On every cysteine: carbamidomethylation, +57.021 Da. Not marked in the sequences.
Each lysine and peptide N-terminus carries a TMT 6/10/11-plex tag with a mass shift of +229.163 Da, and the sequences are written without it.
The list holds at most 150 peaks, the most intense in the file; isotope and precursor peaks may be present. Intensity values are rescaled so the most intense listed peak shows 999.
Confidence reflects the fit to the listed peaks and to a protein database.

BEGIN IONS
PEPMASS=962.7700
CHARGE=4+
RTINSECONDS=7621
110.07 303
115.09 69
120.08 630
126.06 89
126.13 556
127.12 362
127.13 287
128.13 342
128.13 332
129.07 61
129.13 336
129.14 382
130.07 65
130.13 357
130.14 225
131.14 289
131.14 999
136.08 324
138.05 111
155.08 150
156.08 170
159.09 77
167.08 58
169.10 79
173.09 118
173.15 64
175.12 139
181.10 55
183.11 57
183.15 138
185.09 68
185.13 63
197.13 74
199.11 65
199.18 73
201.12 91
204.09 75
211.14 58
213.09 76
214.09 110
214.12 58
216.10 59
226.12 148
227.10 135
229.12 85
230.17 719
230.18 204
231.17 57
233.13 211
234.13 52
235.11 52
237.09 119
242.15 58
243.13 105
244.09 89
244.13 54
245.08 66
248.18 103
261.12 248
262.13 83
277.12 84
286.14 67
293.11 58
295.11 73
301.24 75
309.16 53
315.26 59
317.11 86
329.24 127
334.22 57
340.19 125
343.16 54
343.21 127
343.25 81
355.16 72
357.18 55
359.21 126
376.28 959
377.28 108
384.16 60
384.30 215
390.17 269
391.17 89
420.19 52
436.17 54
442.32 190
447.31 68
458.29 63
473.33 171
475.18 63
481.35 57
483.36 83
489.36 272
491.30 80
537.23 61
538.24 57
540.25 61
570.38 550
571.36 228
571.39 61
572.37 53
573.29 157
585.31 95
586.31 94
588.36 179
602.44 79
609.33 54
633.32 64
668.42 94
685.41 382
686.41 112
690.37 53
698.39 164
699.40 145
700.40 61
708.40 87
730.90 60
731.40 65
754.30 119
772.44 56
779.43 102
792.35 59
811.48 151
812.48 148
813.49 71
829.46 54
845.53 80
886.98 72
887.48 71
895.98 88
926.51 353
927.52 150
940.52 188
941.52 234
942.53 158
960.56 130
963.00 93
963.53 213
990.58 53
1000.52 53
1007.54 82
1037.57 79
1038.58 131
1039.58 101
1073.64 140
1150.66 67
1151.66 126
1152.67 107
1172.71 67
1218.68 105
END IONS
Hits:
1) VLQPPPEQENVQYAGLDFEAILLQPGSPPDK	fairly confident, 90%
Mods: only the fixed ones
Elemental formula: C170[13C]8H277N39[15N]2O53
Monoisotopic mass: 3847.0450 Da
Precursor mass error: +1.5 ppm
Share of listed intensity explained: 47%
Backbone bonds with an ion: 11 of 30
Protein match: Acylamino-acid-releasing enzyme (APEH, P13798)
Location: 467-497
Species: Homo sapiens
Fragment matches:
  120.08 imm(F)
  126.13 reporter ion
  127.12 reporter ion
  127.13 reporter ion
  128.13 reporter ion
  128.13 reporter ion
  129.13 reporter ion
  129.14 reporter ion
  130.13 reporter ion
  130.14 reporter ion
  131.14 reporter ion
  131.14 reporter ion
  136.08 imm(Y)
  230.17 cleaved tag
  231.17 cleaved tag 13C
  242.15 internal AGL
  286.14 internal GLD
  301.24 a1
  329.24 b1
  343.16 internal ENV
  343.21 y4²⁺
  355.16 internal PEQ
  357.18 internal AGLD
  376.28 y1
  377.28 y1 13C
  420.19 internal QYAG
  442.32 b2
  491.30 y2
  570.38 b3
  571.39 b3 13C
  588.36 y3
  685.41 y4
  686.41 y4 13C
  772.44 y5
  829.46 y6
  926.51 y7
  927.52 y7 13C
  990.58 b7

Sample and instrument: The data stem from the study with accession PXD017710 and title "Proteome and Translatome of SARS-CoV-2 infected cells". The sample is from Homo sapiens. Conditions of this sample: run type: fraction series; material: cells; fraction: 4. The peptides come from proteins digested with trypsin. Fragmentation by HCD; spectra measured on Q Exactive HF.